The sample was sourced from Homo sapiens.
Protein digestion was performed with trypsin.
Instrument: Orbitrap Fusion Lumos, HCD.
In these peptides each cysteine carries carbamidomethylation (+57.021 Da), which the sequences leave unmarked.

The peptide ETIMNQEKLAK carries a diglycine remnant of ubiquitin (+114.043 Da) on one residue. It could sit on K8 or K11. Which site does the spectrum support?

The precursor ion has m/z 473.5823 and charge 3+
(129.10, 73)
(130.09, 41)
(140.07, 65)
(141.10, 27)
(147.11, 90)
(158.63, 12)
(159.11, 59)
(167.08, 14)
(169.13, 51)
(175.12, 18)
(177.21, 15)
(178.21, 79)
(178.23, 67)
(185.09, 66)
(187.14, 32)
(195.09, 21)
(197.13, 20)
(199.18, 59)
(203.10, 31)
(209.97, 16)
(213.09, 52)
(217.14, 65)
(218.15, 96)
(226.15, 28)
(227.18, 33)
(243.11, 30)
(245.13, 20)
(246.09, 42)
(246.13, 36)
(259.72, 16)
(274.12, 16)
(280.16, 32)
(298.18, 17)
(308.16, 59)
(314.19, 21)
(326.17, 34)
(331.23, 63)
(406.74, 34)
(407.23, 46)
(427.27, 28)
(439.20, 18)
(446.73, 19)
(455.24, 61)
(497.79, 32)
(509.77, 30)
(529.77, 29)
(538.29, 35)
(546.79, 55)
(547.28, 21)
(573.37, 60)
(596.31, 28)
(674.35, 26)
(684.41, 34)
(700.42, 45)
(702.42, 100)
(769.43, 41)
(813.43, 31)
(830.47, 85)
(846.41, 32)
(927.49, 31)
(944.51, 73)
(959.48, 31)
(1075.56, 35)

The observation of y1 at 147.11, y2 at 218.15 and y3 at 331.23 is consistent with K8 and inconsistent with K11. The modification sits at K8, so the peptide is ETIMNQEK(+114.04)LAK.

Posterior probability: 0.99
Assigned peaks: 129.10 is y1-H2O | 130.09 is y1-NH3 | 147.11 is y1 | 203.10 is a2 | 213.09 is b2-H2O | 218.15 is y2 | 326.17 is b3-H2O | 331.23 is y3 | 406.74 is y6-H2O++ | 407.23 is y6-NH3++ | 427.27 is int(K(+114.04)LA) | 529.77 is y8-NH3++ | 538.29 is y8++ | 573.37 is y4 | 684.41 is y5-H2O | 702.42 is y5 | 813.43 is y6-NH3 | 830.47 is y6 | 927.49 is y7-NH3 | 944.51 is y7 | 1075.56 is y8